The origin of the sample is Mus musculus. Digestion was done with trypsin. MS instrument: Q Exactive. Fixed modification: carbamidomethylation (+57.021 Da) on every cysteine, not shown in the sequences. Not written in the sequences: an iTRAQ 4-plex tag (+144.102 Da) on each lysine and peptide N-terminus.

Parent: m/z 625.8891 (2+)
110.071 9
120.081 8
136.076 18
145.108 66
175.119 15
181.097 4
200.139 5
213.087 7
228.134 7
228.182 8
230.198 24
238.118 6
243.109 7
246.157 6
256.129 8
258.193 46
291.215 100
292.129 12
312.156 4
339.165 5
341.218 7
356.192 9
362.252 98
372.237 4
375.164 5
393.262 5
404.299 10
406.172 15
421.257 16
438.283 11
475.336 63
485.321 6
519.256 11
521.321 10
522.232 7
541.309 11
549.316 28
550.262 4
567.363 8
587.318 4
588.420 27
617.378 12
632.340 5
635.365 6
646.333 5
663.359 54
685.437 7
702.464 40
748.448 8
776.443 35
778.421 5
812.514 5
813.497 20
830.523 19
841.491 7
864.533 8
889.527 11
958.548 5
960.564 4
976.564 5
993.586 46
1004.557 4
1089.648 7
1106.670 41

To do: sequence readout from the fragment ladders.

The precursor has m/z 625.8891 and charge 2+, which gives a neutral mass of 1249.764 Da.

y series from the C-terminal end, starting value H2O + H+ (19.018):
y1 291.215: +272.197 = K(+144.10)
y2 362.252: +71.037 = A
y3 475.336: +113.084 = L/I
y4 588.420: +113.084 = L/I
y5 702.464: +114.044 = N
y6 830.523: +128.059 = Q
y7 993.586: +163.063 = Y
Going from the last y ion to the whole peptide (MH+): 257.18 = L/I with the terminal +144.10

Reading the b ions from the N-terminus, with a proton (1.007) as the start:
b1 258.193: +257.186 = L/I with the terminal +144.10
b2 421.257: +163.064 = Y
b3 549.316: +128.059 = Q
b4 663.359: +114.043 = N
b5 776.443: +113.084 = L/I
b6 889.527: +113.084 = L/I
b7 960.564: +71.037 = A
MH+ - H2O - last b ion: 272.20 = K(+144.10)

The peptide matched here is LYQNLLAK; its mass is calculated as 1249.764 Da. The steps do not tell L from I, so the letters chosen there are not shown by the ladders.

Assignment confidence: confident, 99%
What each peak is: 291.215 is y1, 362.252 is y2, 145.108 is cleaved tag, 475.336 is y3, 663.359 is b4, 258.193 is b1, 993.586 is y7, 702.464 is y5, 776.443 is b5, 549.316 is b3, 588.420 is y4, 230.198 is a1, 813.497 is y6-NH3, 830.523 is y6, 136.076 is Y immonium, 421.257 is b2, 406.172 is internal YQN, 617.378 is precursor-NH3^2, 292.129 is internal YQ, 519.256 is internal YQNL, 889.527 is b6, 521.321 is a3, 356.192 is internal QNL, 748.448 is a5, 243.109 is internal QN, 685.437 is y5-NH3, 341.218 is internal NLL, 228.134 is internal NL, 635.365 is a4, 646.333 is b4-NH3, 393.262 is a2, 976.564 is y7-NH3, 200.139 is internal NL-CO, 960.564 is b7